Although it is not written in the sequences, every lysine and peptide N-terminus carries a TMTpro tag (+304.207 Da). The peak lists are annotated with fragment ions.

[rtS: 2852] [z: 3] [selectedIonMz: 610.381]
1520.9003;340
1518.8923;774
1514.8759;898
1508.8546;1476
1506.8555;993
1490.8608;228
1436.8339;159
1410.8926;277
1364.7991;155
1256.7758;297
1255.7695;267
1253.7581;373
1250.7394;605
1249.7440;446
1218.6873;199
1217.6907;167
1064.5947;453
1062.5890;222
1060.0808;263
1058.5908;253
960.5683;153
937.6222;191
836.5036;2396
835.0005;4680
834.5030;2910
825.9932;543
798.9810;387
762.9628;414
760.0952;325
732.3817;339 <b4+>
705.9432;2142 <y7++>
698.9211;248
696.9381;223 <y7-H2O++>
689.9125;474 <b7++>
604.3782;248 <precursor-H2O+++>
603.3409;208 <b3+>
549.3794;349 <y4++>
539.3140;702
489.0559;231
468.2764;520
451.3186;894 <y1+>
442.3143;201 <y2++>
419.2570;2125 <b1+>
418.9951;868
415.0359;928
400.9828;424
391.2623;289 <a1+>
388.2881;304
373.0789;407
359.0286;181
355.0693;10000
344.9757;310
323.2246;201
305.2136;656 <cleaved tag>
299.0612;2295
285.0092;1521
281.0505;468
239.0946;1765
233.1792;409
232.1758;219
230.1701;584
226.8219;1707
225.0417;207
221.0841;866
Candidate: NPSETLKK
Match probability: 0.90
Alternative assignments: none
Modified residues: only the fixed ones
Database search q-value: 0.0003
Species: Bdellovibrio bacteriovorus
Precursor neutral mass: 1828.121 Da

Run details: The sample under study is from Bdellovibrio bacteriovorus HD100. Experimental condition: strain: HD100 and K-12 MG1655; material: cell pellet; genotype: wild type; medium: Ca/HEPES buffer. The peptides result from digestion with trypsin. MS instrument: Orbitrap Fusion Lumos.